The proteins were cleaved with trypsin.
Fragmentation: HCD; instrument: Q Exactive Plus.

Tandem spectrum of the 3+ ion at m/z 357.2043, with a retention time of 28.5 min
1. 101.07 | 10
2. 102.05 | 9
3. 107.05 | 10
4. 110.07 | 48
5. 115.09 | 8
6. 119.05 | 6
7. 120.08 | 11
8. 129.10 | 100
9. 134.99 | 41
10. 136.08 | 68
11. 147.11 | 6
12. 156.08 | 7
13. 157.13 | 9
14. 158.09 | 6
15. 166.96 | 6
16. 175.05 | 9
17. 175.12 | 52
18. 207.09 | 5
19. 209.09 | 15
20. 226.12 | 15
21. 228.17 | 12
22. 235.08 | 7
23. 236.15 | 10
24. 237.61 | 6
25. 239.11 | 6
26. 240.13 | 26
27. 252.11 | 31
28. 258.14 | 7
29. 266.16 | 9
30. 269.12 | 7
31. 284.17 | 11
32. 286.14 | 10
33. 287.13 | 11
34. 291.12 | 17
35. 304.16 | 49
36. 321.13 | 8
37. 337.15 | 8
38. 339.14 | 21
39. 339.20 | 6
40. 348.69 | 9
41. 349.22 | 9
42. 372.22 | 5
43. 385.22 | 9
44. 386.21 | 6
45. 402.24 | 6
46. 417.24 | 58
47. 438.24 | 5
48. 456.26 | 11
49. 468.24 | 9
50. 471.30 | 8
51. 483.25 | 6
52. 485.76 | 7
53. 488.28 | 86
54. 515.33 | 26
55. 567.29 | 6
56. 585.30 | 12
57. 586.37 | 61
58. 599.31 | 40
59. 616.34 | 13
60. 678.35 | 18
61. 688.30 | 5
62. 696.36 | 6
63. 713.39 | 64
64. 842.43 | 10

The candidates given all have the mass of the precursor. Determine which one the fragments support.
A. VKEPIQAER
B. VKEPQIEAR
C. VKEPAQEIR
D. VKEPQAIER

Best fit: D
The b and y ion matches total 7 for A, 7 for B, 7 for C and 9 for D.

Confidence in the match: 99%
Fragment ions: 101.07 is imm. Q; 102.05 is imm. E; 158.09 is y1-NH3; 175.12 is y1; 228.17 is b2; 287.13 is y2-NH3; 304.16 is y2; 339.20 is b3-H2O; 348.69 is y6-NH3(2+); 417.24 is y3; 483.25 is internal KEPQ; 485.76 is y8(2+); 488.28 is y4; 599.31 is y5-NH3; 616.34 is y5; 696.36 is y6-NH3; 713.39 is y6; 842.43 is y7